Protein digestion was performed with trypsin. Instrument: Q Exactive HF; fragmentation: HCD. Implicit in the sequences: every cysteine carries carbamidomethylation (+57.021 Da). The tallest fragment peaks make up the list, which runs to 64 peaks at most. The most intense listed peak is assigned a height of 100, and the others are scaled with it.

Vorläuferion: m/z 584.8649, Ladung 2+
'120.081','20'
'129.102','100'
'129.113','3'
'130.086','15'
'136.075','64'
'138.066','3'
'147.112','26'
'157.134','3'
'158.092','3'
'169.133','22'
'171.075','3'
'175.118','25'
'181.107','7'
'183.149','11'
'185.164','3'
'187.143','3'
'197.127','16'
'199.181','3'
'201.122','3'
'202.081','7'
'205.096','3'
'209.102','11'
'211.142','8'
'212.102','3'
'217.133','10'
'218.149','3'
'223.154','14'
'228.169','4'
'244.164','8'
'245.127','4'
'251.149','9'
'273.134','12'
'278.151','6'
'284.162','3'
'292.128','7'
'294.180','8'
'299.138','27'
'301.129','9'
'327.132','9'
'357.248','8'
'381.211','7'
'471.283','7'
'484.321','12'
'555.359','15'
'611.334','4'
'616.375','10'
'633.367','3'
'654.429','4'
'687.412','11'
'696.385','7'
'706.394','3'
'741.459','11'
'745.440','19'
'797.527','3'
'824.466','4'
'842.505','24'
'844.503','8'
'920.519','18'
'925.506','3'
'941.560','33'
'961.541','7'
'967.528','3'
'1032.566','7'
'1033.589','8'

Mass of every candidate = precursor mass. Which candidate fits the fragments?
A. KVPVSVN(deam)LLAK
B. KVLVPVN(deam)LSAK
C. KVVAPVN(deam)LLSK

The answer is A.

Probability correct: 0.90
Identified fragments: 129.10 is y1-H2O, 130.09 is y1-NH3, 147.11 is y1, 201.12 is y2-NH3, 211.14 is b2-NH3, 218.15 is y2, 228.17 is b2, 471.28 is y9(2+), 745.44 is y7, 844.50 is y8, 941.56 is y9